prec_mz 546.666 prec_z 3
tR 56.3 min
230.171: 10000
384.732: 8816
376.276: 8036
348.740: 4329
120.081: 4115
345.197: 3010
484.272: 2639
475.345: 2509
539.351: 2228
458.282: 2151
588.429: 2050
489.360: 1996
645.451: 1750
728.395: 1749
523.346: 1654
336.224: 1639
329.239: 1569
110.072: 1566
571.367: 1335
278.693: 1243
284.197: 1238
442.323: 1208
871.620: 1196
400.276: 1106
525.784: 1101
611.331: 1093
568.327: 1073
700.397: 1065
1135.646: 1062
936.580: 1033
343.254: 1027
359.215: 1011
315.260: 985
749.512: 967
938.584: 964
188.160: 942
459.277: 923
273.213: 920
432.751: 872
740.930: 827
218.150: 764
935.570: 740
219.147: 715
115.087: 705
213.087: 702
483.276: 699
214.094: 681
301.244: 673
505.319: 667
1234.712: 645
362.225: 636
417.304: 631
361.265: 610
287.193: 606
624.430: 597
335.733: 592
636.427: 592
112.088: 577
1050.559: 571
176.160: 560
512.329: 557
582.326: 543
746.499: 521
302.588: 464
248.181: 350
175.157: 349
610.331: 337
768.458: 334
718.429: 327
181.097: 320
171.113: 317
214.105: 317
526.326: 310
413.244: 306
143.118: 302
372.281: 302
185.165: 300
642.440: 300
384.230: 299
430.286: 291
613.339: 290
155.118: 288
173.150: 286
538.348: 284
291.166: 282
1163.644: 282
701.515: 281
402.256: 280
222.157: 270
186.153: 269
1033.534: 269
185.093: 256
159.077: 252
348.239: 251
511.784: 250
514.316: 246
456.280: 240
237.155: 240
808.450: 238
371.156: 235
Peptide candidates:
* [+229.1629]-DRPFFTGLVK[+229.1629] (prob. 0.99)
Mods: a TMT 6/10/11-plex tag on the N-terminus and a TMT 6/10/11-plex tag on K10; Chemical formula: C72[13C]8H126N16[15N]2O18; Explained intensity: 37%; Backbone bonds with an ion: 6 of 9; Stretches of unproven order: R2-F5
Labelled peaks: 112.088 is imm. R-NH3 | 120.081 is imm. F | 230.171 is cleaved tag | 291.166 is b3-NH3++ | 345.197 is b1 | 376.276 is y1 | 475.345 is y2 | 484.272 is b2-NH3 | 525.784 is b7++ | 582.326 is b8++ | 588.429 is y3 | 645.451 is y4 | 728.395 is b4-NH3 | 746.499 is y5 | 1033.534 is b7-NH3 | 1050.559 is b7 | 1135.646 is a8 | 1163.644 is b8

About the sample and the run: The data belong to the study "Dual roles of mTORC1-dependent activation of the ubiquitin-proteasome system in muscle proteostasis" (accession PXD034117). The analysed material came from Mus musculus. Experimental condition: material: skeletal muscle. The peptides result from digestion with trypsin. Mass spectrometer used: Q Exactive HF.